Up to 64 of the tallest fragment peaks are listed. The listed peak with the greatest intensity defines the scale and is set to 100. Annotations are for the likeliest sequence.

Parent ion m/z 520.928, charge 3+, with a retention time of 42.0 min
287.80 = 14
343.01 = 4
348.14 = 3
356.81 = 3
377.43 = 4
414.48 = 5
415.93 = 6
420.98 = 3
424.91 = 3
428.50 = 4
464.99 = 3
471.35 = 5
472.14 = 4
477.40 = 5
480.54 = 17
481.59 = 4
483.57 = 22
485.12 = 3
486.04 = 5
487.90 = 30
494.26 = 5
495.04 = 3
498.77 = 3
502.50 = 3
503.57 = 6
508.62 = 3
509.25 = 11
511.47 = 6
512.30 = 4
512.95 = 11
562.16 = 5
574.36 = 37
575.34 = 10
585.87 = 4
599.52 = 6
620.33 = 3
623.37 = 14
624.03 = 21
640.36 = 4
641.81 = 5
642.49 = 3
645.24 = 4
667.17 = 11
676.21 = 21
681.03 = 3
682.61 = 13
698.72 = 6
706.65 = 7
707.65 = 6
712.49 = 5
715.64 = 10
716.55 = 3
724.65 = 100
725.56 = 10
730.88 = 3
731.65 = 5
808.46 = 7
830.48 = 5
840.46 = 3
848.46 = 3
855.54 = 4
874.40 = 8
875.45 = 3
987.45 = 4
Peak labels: 348.14 y(3); 574.36 y(5); 287.80 y(5)++; 808.46 y(7); 676.21 y(11)++; 724.65 y(12)++; 483.57 y(12)+++; 511.47 b(4); 840.46 b(7); 987.45 b(8); 715.64 y(12)-H2O++; 575.34 y(5) isotope
Interpretation: IPYHIESFPENSK
Reliability: 0.99
Chemical formula: C72H105N17O22
Monoisotopic mass: 1559.7620 Da
Matched intensity: 43%
Residues the ladder does not order: Y3-H4, I5-E6, P9-E10, N11-K13

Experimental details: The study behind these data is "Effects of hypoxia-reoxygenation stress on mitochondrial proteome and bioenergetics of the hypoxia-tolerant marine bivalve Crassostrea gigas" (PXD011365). Species: Magallana gigas. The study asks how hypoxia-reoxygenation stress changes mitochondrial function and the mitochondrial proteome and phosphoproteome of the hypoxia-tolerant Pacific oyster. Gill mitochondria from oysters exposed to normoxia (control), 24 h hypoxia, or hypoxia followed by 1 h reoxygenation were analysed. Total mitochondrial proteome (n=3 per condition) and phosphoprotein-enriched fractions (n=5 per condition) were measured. The sample: material: gill mitochondria. Enzyme: trypsin. Precursors were fragmented using CID. The fragment scans are low resolution (about ±0.5 m/z).